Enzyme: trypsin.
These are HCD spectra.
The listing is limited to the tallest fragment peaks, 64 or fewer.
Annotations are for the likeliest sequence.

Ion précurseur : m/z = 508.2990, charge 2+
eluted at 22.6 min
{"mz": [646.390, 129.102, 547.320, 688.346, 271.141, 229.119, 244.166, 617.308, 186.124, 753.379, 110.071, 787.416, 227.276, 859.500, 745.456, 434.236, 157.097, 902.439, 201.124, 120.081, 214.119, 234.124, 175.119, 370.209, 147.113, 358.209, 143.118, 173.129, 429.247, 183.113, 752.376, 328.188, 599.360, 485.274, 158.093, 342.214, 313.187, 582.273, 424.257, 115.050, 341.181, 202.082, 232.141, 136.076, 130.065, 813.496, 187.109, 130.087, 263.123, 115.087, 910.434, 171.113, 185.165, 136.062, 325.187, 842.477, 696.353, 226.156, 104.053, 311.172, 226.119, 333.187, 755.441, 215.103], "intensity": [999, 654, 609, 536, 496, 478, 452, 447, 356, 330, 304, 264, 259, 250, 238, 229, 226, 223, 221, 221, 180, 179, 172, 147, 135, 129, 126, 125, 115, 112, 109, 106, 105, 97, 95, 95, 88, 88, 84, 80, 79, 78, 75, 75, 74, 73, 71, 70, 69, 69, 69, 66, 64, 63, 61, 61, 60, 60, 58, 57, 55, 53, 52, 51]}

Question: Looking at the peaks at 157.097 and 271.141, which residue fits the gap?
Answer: It works out to 114.044, which fits asparagine (N) (residue mass 114.043).

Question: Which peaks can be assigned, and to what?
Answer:
  129.102 a2
  157.097 b2
  158.093 y1-NH3
  175.119 y1
  232.141 y2
  271.141 b3
  313.187 internal-VNV
  333.187 y3
  342.214 a4
  370.209 b4
  434.236 y4
  547.320 y5
  646.390 y6
  745.456 y7
  842.477 y8-NH3
  859.500 y8

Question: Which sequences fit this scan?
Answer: GVNVVLTTGR
Assignment confidence: almost certain, 99%

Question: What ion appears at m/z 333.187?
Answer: For m/z 333.187, the assignment is y3: the last 3 residues (TGR), charge 1+.

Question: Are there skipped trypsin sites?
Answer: Zero.